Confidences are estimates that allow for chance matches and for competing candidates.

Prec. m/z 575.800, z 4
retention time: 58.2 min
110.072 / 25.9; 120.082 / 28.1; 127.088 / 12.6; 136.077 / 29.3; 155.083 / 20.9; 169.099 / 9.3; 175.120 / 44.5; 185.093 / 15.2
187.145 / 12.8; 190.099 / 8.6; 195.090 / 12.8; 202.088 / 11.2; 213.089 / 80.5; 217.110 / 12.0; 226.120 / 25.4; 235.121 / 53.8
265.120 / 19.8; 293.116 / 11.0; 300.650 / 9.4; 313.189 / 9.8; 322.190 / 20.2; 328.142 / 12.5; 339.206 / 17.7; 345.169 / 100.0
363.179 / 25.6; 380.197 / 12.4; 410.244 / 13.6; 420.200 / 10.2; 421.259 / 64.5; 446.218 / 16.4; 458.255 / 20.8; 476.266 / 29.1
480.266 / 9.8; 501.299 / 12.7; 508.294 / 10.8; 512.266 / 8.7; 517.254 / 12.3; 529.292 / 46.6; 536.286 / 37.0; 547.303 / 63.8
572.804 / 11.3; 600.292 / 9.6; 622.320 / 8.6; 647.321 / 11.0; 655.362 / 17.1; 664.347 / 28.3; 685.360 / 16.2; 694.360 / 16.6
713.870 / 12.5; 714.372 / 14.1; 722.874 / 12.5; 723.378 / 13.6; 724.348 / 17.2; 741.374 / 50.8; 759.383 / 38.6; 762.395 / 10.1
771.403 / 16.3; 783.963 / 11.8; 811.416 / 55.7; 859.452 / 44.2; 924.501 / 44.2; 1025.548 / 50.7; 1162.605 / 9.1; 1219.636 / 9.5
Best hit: HPQLAPDPGPAGHTLFQDVFR (prob. 0.99)
Chemical formula: C105H154N30O29; Calculated monoisotopic mass: 2299.1498 Da; Explained intensity: 81%; Bonds covered: 17 of 20; Protein: N-terminal EF-hand calcium-binding protein 3 (NECAB3, Q96P71); Organism: Homo sapiens; Stretches of unproven order: H1-P2, P6-D7, P10-A11
Interpreted peaks: 110.072 is H immonium, 120.082 is F immonium, 127.088 is int(PG-CO), 155.083 is int(PG), 169.099 is int(AP), 175.120 is y1+, 185.093 is int(PD-CO), 195.090 is int(GH), 213.089 is int(PD), 217.110 is b2-H2O+, 226.120 is int(PQ), 235.121 is b2+, 313.189 is int(QLA), 322.190 is y2+, 339.206 is int(PQL), 345.169 is b3-H2O+, 363.179 is b3+, 380.197 is b7++, 410.244 is int(PQLA), 421.259 is y3+, 458.255 is b4-H2O+, 476.266 is b4+, 517.254 is int(PGPAGH), 529.292 is b5-H2O+, 536.286 is y4+, 547.303 is b5+, 572.804 is y9-H2O++, 622.320 is int(PQLAPD), 647.321 is y5-NH3+, 664.347 is y5+, 685.360 is y12-H2O++, 694.360 is y12++, 713.870 is y13-H2O++, 714.372 is y13-H2O++ M+1, 722.874 is y13++, 723.378 is y13++ M+1, 741.374 is b7-H2O+, 759.383 is b7+, 762.395 is y14-H2O++, 771.403 is y14++, 811.416 is y6+, 924.501 is y7+, 1025.548 is y8+, 1162.605 is y9+, 1219.636 is y10+

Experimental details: Source organism: Homo sapiens. The proteins had been digested by trypsin. Fragmentation was done with HCD.